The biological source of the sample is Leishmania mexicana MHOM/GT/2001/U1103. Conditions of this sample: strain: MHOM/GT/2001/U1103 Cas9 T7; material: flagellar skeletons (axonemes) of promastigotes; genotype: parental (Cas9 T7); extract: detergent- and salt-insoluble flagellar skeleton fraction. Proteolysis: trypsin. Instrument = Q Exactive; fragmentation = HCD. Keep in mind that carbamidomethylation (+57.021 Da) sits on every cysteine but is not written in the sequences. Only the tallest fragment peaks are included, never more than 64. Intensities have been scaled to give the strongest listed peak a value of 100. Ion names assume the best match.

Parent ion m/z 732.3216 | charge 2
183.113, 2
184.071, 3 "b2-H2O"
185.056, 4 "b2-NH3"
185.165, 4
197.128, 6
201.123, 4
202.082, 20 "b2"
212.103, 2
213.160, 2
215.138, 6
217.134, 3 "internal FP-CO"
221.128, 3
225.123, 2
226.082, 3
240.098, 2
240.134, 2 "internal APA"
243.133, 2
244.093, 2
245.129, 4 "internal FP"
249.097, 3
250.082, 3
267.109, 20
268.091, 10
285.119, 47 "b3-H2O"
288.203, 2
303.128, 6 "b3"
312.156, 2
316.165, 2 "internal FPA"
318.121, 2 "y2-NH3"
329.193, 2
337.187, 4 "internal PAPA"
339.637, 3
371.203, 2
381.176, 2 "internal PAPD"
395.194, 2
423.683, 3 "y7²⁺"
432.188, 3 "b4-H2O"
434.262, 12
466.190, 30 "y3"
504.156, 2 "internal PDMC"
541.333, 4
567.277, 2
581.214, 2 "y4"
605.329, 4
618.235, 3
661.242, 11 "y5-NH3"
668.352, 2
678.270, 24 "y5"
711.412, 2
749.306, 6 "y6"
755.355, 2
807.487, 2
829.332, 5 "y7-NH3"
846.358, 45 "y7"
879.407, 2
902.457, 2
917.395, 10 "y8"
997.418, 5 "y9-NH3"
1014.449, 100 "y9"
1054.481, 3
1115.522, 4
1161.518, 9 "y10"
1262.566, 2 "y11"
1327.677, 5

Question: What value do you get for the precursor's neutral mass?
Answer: Mass (neutral) 1462.629 Da, computed as (m/z − 1.00728) × 2.

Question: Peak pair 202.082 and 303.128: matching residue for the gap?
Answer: The match is threonine (T): gap 101.046, residue mass 101.048.

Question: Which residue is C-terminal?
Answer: It is arginine (R).

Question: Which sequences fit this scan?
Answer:
1) NSTFPAPAPDMCR 99%

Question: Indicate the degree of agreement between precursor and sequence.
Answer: The expected m/z is 732.3239, making the error -3.2 ppm.

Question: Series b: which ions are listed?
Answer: b2 and b3.

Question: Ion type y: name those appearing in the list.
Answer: y3, y4, y5, y6, y7, y8, y9, y10 and y11.

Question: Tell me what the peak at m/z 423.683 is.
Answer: m/z 423.683, ion y7²⁺, the last 7 residues (PAPDMCR), charge 2+.